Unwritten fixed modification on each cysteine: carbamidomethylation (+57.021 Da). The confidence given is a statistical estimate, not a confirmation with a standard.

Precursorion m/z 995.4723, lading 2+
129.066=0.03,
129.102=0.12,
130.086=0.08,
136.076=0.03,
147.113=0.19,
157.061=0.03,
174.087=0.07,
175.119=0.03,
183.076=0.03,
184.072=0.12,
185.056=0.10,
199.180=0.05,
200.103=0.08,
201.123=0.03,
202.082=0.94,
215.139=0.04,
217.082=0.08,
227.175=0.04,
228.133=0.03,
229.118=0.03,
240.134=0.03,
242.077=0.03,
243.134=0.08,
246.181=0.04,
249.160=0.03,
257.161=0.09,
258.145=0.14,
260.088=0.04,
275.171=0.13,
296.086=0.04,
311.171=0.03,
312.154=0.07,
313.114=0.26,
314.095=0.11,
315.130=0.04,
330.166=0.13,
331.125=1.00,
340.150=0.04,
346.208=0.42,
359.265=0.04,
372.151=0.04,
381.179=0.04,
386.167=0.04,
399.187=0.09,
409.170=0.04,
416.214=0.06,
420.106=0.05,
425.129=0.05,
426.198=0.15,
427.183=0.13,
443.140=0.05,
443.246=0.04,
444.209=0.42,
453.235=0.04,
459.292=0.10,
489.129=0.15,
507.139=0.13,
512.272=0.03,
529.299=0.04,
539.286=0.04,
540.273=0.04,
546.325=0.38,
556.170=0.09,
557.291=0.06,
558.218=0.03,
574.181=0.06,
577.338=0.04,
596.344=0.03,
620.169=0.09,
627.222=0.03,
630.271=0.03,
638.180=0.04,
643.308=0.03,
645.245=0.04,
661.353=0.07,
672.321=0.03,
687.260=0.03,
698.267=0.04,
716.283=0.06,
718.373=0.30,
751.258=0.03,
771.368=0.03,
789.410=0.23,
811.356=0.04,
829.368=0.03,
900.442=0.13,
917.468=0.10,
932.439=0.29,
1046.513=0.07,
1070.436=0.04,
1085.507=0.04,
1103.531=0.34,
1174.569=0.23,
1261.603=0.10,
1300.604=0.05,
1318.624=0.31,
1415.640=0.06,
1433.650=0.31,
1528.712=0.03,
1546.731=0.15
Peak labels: 331.125 is b3; 202.082 is b2; 346.208 is y3; 444.209 is b4; 546.325 is y5; 1103.531 is y11; 1318.624 is y14; 1433.650 is y15; 718.373 is y7; 313.114 is b3-H2O; 1174.569 is y12; 789.410 is y8; 147.113 is y1; 426.198 is b4-H2O; 1546.731 is y16; 258.145 is y2-NH3; 900.442 is y9-NH3; 330.166 is internal SEL; 427.183 is b4-NH3; 275.171 is y2; 129.102 is y1-H2O; 184.072 is b2-H2O; 314.095 is b3-NH3; 459.292 is y4; 917.468 is y9; 1261.603 is y13; 185.056 is b2-NH3; 257.161 is y2-H2O; 200.103 is internal QA; 217.082 is internal SE; 130.086 is y1-NH3; 243.134 is internal EL; 174.087 is a2; 661.353 is y6; 1046.513 is y10; 312.154 is internal SEL-H2O; 1415.640 is y15-H2O; 416.214 is a4; 557.291 is b5; 1300.604 is y14-H2O; 199.180 is internal LL-CO; 386.167 is internal AGEQ; 215.139 is internal EL-CO; 227.175 is internal LL; 260.088 is internal DGS; 372.151 is internal QAGD; 315.130 is internal GEQ; 539.286 is b5-H2O; 529.299 is y5-NH3; 201.123 is internal SI; 1528.712 is y16-H2O; 672.321 is b6; 242.077 is internal DGS-H2O; 129.066 is internal AG; 229.118 is internal LD
Putative peptide: NSELLDGSAGEQAGDSIAQK (confidence 0.99)
Modified residues: none
Monoisotopic mass: 1988.9287 Da
Precursor error: +0.7 ppm
Share of listed intensity explained: 79%
Cleavages seen: 18 of 19
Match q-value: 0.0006

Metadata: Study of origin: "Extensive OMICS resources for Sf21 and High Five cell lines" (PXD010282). Species listed for the study: Spodoptera frugiperda and Trichoplusia ni. The sample: strain: Sf21; material: cells; extract: tryptic peptides, high pH reversed-phase prefractionated; method: MaxQuant Andromeda peak list, HCD FTMS. Enzymatic digestion was performed using trypsin. Peaks come from MaxQuant's processed lists, in which most multiply charged fragments are given as 1+.